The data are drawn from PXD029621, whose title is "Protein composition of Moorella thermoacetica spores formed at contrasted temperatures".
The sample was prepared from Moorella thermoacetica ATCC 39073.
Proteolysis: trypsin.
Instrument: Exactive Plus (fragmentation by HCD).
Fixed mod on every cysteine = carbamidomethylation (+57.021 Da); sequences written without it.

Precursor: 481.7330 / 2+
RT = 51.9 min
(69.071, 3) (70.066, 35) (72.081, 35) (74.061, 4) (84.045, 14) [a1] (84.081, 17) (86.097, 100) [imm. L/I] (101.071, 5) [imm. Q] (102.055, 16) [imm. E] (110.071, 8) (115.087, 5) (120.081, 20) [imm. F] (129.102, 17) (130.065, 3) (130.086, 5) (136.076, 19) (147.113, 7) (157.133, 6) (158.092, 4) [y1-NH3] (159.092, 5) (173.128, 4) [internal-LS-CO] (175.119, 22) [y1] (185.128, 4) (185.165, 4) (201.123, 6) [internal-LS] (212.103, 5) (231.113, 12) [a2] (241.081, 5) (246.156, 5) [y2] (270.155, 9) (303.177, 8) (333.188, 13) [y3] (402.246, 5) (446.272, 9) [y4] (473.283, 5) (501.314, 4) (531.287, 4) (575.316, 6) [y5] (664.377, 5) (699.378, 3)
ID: (pyro)-QFEELSAR
Conf.: 98%
Could also be: nothing close
Monoisotopic mass: 961.4505 Da; Share of listed intensity explained: 51%; Bond coverage: 5 of 7